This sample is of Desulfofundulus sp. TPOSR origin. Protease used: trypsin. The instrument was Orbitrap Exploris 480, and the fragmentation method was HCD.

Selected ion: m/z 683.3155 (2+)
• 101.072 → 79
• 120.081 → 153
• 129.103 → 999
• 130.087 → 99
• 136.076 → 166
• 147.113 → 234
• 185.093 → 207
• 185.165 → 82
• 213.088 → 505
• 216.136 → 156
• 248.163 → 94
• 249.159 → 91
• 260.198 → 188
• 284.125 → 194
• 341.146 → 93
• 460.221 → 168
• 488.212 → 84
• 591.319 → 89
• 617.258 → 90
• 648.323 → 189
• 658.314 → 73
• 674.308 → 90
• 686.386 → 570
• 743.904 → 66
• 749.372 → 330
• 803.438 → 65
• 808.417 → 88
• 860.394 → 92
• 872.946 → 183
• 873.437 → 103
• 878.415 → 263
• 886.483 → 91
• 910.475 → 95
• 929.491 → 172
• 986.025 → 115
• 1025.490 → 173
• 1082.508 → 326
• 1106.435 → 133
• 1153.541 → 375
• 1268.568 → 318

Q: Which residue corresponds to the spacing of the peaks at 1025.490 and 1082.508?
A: Observed difference: 57.018. Matching residue: glycine (G). Residue mass: 57.021.

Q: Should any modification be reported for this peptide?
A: No modification to report.

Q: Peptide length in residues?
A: 13 residues long.

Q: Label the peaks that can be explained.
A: {"imm. F": 120.081, "y1-18": 129.103, "y1-17": 130.087, "y1": 147.113, "a2": 185.093, "b2": 213.088, "y2": 260.198, "b3": 284.125, "b4": 341.146, "a5": 460.221, "b5": 488.212, "b6": 617.258, "y6": 648.323, "precursor-18(2+)": 674.308, "y7": 749.372, "y8-18": 860.394, "y8": 878.415, "y9": 1025.490, "y10": 1082.508, "b11": 1106.435, "y11": 1153.541, "y12": 1268.568}

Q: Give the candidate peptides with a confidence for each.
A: PDAGFETGTDDLK (very strong)

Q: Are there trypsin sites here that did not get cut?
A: Zero.

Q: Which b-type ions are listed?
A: b2, b3, b4, b5, b6 and b11.

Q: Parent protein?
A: Dissimilatory adenylylsulfate reductase beta subunit (SAMN02745219_03057, A0A1M6L4Y0, Desulfofundulus thermosubterraneus), residues 114 to 126.